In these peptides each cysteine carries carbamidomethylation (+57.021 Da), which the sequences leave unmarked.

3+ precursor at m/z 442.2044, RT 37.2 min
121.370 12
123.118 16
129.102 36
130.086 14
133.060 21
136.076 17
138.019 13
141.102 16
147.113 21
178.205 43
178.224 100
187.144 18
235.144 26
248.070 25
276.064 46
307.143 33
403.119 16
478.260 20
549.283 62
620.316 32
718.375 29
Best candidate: KGCESVDK[GG]CK - favoured, 70% / other - outside chance, 30%
Annotation: 129.102 -> y1-H2O; 130.086 -> y1-NH3; 147.113 -> y1; 307.143 -> y2; 549.283 -> y3

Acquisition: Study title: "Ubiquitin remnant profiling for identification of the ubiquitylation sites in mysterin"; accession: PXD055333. Sample: Homo sapiens. HEK293T lysates trypsin-digested; K-ε-GG ubiquitin remnant peptides enriched (PTMScan kit); EASY-nLC 1200 C18 120-min gradient; Orbitrap Fusion Lumos DDA, HCD 30%. Recorded for this sample: strain: HEK293T; material: cells; genotype: mysterin RING finger and RZ finger mutant (H4014N/H4509A) overexpression; extract: K-ε-GG ubiquitin remnant peptide enrichment. Enzyme: trypsin. Acquisition details: instrument Orbitrap Fusion Lumos, fragmentation HCD.